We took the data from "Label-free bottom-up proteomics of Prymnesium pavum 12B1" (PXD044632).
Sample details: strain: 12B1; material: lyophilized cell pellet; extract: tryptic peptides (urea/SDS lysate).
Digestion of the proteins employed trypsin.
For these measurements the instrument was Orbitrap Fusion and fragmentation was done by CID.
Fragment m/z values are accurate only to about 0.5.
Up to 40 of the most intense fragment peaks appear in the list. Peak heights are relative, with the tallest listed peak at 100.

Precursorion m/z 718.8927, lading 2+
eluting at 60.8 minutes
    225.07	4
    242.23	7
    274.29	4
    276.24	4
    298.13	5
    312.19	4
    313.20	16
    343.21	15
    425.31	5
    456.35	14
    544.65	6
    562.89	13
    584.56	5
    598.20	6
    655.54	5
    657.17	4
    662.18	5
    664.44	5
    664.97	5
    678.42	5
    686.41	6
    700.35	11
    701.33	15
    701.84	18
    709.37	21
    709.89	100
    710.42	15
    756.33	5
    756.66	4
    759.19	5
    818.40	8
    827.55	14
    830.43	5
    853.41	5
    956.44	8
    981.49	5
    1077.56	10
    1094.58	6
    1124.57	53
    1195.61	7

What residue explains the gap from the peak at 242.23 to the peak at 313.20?
With a residue mass of 71.04, alanine (A) matches the gap of 70.97.

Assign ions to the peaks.
343.21 [y3 +PAR], 456.35 [y4 +L], 584.56 [y5 +Q], 655.54 [y6 +A], 756.33 [y7 +T], 827.55 [y8 +A], 956.44 [y9 +E], 1124.57 [y11 +PA], 562.89 [y11 2+], 1195.61 [y12 +A], 242.23 [b2 +QL], 313.20 [b3 +A], 853.41 [b9], 981.49 [b10 +Q], 1094.58 [b11 +L], 225.07 [b2-NH3], 664.44 [b7-NH3], 1077.56 [b11-NH3], 709.89 [prec-H2O 2+]

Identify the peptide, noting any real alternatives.
* QLAPAEATAQLPAR: 0.99

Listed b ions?
b2, b3, b9, b10 and b11.

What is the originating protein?
Mannosyltransferase (AB1Y20_000308, A0AB34K4Z2), residues 416 to 429.